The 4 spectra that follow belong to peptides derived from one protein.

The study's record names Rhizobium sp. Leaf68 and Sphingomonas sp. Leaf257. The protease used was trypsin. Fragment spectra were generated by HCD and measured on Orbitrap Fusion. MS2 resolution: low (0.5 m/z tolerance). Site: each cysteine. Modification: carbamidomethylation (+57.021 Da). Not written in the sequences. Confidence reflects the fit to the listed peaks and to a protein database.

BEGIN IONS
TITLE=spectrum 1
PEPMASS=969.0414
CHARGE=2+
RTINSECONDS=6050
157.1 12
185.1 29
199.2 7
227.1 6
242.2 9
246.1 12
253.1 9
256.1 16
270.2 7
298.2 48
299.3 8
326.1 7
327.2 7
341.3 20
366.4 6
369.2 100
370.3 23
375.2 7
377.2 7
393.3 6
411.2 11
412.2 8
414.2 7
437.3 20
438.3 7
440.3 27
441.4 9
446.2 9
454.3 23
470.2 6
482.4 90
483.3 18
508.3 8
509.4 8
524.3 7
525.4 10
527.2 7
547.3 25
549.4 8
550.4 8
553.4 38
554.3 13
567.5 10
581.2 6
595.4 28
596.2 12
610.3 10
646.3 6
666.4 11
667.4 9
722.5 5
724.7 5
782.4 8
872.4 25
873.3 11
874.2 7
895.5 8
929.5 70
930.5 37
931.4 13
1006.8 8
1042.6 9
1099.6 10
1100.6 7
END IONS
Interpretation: ALIAILAGDGIGPEVTAEAR
Confidence: firm
Peak identities: 369.2 b(4), 482.4 b(5), 929.5 y(9), 298.2 b(3), 930.5 y(9) iso1, 185.1 b(2), 595.4 b(6), 547.3 y(5), 872.4 y(8), 370.3 b(4) iso1, 454.3 a(5), 341.3 a(4), 483.3 b(5) iso1, 157.1 a(2) or y(1)-18, 596.2 b(6) iso1, 246.1 y(2), 666.4 b(7), 873.3 y(8) iso1, 1099.6 y(11), 446.2 y(4), 1042.6 y(10), 550.4 y(11)(2+), 895.5 b(10), 375.2 y(3), 1100.6 y(11) iso1, 270.2 a(3), 646.3 y(6)

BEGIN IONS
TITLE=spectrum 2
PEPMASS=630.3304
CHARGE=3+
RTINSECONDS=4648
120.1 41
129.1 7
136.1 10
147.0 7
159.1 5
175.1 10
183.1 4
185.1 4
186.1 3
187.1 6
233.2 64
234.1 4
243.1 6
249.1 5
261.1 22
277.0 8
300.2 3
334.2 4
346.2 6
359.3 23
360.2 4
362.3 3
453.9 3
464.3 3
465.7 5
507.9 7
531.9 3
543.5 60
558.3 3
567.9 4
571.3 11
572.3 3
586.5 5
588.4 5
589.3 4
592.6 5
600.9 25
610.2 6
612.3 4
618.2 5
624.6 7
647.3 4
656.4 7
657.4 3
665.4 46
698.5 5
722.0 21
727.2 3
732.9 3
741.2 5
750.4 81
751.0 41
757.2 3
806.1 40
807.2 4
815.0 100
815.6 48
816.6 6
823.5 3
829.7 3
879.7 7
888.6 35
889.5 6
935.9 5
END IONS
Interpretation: LFEGLEDASSLRPDIAR
Confidence: firm
Peak identities: 815.0 y(15)(2+), 750.4 y(14)(2+), 233.2 a(2), 543.5 y(10)(2+), 665.4 y(12)(2+), 120.1 immonium F, 806.1 y(15)-18(2+), 888.6 y(16)(2+), 600.9 y(11)(2+), 359.3 y(3), 261.1 b(2), 722.0 y(13)(2+), 571.3 y(5), 175.1 y(1), 507.9 y(9)(2+), 243.1 b(2)-18, 360.2 y(3) iso1, 823.5 y(7)-17, 572.3 y(5) iso1, 464.3 y(8)(2+)

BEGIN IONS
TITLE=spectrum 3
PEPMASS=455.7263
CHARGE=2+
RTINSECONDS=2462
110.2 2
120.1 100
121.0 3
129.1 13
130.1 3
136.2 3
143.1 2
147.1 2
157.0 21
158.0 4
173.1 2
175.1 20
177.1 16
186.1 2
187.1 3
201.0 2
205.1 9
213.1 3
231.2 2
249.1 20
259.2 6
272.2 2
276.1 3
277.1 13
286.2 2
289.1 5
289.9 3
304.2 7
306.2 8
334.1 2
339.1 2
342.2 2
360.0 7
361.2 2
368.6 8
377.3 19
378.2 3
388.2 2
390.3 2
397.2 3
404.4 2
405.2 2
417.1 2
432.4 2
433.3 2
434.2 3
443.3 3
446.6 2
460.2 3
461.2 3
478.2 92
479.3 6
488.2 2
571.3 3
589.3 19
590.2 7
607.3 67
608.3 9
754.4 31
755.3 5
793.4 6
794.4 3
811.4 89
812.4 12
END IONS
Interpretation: VGFETAMR
Confidence: firm
Peak identities: 120.1 immonium F, 478.2 y(4), 811.4 y(7), 607.3 y(5), 754.4 y(6), 157.0 b(2), 175.1 y(1), 589.3 y(5)-18, 377.3 y(3), 129.1 a(2), 812.4 y(7) iso1, 608.3 y(5) iso1, 368.6 y(6)-18(2+), 306.2 y(2), 304.2 b(3), 793.4 y(7)-18, 479.3 y(4) iso1, 289.1 y(2)-17, 755.3 y(6) iso1, 461.2 y(4)-17, 378.2 y(3) iso1, 460.2 y(4)-18, 276.1 a(3), 405.2 a(4), 286.2 b(3)-18

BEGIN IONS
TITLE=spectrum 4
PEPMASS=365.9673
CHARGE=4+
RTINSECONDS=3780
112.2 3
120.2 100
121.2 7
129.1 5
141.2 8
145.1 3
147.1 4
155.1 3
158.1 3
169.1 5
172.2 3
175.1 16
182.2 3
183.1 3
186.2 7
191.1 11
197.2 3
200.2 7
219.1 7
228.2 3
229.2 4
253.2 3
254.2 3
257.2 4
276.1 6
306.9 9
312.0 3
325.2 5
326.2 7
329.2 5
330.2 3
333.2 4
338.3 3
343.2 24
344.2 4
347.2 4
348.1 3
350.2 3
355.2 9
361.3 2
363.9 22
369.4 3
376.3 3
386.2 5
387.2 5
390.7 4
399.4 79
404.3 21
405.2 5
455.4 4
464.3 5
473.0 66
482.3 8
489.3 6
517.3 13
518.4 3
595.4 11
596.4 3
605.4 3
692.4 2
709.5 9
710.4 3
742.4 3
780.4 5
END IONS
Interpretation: KAFGLFANLRPAR
Confidence: firm
Peak identities: 120.2 immonium F, 399.4 y(7)(2+), 473.0 y(8)(2+), 343.2 y(3), 363.9 y(6)(2+), 404.3 b(4), 175.1 y(1), 517.3 b(5), 595.4 y(5)-17, 306.9 y(5)(2+), 709.5 y(6)-17, 482.3 y(4)-17 or b(9)(2+), 200.2 b(2), 326.2 y(3)-17, 329.2 b(3)-18, 386.2 b(4)-18, 325.2 y(3)-18, 405.2 b(4) iso1, 347.2 b(3), 229.2 y(2)-17, 518.4 b(5) iso1, 596.4 y(5)-17 iso1, 228.2 y(2)-18, 183.1 b(2)-17, 158.1 y(1)-17, 710.4 y(6)-17 iso1

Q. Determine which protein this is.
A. 3-isopropylmalate dehydrogenase (leuB, A0ABU5LU87, Sphingomonas sanguinis).

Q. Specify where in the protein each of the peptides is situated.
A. ALIAILAGDGIGPEVTAEAR (2-21), KAFGLFANLRPAR (92-104), LFEGLEDASSLRPDIAR (105-121), VGFETAMR (169-176).

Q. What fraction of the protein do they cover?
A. Sequence coverage is 17% (58 of 347 residues).